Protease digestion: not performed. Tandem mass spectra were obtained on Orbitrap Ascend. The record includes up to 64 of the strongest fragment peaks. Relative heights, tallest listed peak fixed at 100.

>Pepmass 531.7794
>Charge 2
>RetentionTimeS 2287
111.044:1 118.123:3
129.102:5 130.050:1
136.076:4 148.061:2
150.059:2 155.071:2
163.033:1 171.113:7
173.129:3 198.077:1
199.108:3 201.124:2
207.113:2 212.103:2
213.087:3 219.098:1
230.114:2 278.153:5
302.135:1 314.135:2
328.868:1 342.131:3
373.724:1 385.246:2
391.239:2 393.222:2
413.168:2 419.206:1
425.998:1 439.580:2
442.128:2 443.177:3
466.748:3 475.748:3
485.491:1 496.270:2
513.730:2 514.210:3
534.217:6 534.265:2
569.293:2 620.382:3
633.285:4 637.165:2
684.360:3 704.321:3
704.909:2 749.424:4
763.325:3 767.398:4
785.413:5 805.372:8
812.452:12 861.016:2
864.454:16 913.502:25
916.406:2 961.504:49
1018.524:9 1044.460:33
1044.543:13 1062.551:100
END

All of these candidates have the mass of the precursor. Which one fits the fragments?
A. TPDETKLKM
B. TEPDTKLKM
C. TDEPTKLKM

A, sequence TPDETKLKM.

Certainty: secure, 99%
Ions assigned:
* 1062.551 = parent
* 961.504 = y8
* 913.502 = b8
* 864.454 = y7
* 171.113 = a2
* 785.413 = b7
* 278.153 = y2
* 749.424 = y6
* 767.398 = b7-H2O
* 620.382 = y5
* 684.360 = internal PDETKL
* 443.177 = b4
* 199.108 = b2
* 342.131 = internal PDE
* 150.059 = y1
* 314.135 = b3
* 391.239 = y3